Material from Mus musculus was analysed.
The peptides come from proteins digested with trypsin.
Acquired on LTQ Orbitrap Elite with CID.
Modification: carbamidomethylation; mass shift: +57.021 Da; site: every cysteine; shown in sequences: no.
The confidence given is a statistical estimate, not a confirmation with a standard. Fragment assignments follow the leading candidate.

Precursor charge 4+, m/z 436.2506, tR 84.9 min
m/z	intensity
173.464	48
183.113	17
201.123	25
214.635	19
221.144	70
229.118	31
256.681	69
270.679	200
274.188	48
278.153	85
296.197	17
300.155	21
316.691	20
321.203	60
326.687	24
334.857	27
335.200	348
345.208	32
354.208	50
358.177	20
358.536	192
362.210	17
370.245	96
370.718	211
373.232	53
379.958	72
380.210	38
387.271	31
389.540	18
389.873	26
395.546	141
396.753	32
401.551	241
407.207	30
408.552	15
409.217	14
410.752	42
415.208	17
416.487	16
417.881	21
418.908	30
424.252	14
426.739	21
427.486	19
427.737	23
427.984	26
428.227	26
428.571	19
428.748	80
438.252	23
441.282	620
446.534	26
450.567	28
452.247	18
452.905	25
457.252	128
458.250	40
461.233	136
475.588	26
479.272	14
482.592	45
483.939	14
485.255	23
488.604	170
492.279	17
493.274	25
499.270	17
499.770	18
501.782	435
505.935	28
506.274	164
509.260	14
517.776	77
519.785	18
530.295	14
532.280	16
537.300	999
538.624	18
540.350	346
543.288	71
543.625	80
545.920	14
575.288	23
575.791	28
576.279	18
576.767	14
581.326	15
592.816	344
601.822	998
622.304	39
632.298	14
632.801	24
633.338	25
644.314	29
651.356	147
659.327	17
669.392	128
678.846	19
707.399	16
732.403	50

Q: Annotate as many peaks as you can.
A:
- y5++, 316.691
- y6++ +I, 373.232
- y8++ +QE, 501.782
- y8+++, 334.857
- y9++ +A, 537.300
- y9+++, 358.536
- y10++ +E, 601.822
- y10+++, 401.551
- y11++ +V, 651.356
- y12+++ +A, 458.250
- b3 +KQI, 370.245
- b4 +A, 441.282
- b4++, 221.144
- b5 +V, 540.350
- b5++, 270.679
- b6 +E, 669.392
- b6++, 335.200
- b7++ +A, 370.718
- b9++ +QE, 499.270
- y7-H2O++, 428.748
- y8-NH3++, 493.274
- y10-H2O++, 592.816
- b4-NH3, 424.252
- b6-NH3++, 326.687
- int(VE-CO), 201.123
- int(VE), 229.118
- int(AVE), 300.155
- b9++ isotope, 499.770

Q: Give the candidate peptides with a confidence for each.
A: KQIAVEAQEILRTDK
Confidence: 0.99

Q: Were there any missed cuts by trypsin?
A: Cleavage was missed after K1 and R12, for a total of 2.

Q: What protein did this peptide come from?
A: Flotillin-2 (Flot2, Q60634), residues 266 to 280.